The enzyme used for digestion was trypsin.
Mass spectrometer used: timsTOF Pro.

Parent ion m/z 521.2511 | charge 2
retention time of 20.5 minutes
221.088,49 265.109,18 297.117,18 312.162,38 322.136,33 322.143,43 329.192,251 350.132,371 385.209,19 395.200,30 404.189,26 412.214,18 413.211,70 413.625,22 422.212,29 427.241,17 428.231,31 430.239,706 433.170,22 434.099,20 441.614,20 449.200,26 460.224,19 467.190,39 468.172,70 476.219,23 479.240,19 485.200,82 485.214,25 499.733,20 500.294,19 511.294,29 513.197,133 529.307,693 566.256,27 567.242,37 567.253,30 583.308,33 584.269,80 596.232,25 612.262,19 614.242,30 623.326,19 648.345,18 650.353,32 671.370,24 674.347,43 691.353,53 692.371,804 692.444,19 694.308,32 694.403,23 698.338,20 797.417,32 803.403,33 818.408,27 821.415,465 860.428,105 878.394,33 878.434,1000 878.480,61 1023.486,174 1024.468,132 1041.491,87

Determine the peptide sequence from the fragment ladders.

With a charge of 2+, the precursor at m/z 521.2511 amounts to 1040.488 Da as a neutral molecule.

The y ladder begins at 19.018 (water plus a proton) and is read from the C-terminus:
y(n) 329.192: +310.174 = unidentified residues
y(n) 430.239: +101.047 = T
y(n) 529.307: +99.068 = V
y(n) 692.371: +163.064 = Y
y(n) 821.415: +129.044 = E
y(n) 878.434: +57.019 = G
Last y ion to whole peptide (MH+): 163.06 = Y

Reading from the N-terminal end, the b series starts at a proton (1.007):
b2 221.088: +220.081 = possibly G + Y
b3 350.132: +129.044 = E
b4 513.197: +163.065 = Y
b5 612.262: +99.065 = V

The steps fix YGEYVT<310.174>, where a mass stands for residues that they leave open.

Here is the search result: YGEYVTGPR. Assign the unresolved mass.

GPR weighs 310.175, for the gap of 310.174.
Total: 1040.493 Da calculated, 1040.488 Da from the precursor.

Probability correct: 99%
Assigned peaks: y3 (329.192), y4 (430.239), y5 (529.307), y6 (692.371), y7 (821.415), y8 (878.434), b2 (221.088), b3 (350.132), b4 (513.197), b5 (612.262), y3-NH3 (312.162), y4-NH3 (413.211), y5-H2O (511.294), y7-H2O (803.403), y8-H2O (860.428), a4 (485.200), a5 (584.269), prec (1041.491), internal-GEYV (449.200)